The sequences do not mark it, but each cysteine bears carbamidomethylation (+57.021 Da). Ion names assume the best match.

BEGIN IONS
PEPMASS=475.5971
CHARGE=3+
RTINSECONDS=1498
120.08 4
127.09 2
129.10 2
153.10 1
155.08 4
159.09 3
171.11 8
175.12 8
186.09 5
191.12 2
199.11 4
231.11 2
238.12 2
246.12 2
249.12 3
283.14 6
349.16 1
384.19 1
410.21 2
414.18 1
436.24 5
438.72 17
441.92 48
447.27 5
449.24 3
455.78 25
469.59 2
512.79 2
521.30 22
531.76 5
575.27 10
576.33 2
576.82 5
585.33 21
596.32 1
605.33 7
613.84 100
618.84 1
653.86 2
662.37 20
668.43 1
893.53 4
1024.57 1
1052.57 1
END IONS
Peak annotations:
int PG-CO: 127.09
int PG: 155.08
a2: 171.11
y1: 175.12
int GQ: 186.09
b2: 199.11
b3-H2O: 238.12
int PGQ: 283.14
b4: 384.19
int PGQM: 414.18
y11 3+: 441.92
y7-NH3 2+: 447.27
y7 2+: 455.78
prec-H2O 3+: 469.59
y8-NH3 2+: 512.79
y8 2+: 521.30
y9-NH3 2+: 576.82
y9 2+: 585.33
y10-NH3 2+: 605.33
y10 2+: 613.84
y11-NH3 2+: 653.86
y11 2+: 662.37
y5-NH3: 668.43
y7-NH3: 893.53
y8-NH3: 1024.57
Putative peptide: TPGQMPQQRLIR (very strong)
Modified residues: none
Elemental formula: C60H105N21O17S
Calculated monoisotopic mass: 1423.7718 Da
Matched intensity: 82%
Neutral mass: 1423.769 Da

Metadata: Experimental condition: run type: standard. Fragmentation | HCD. Source: synthetic peptides.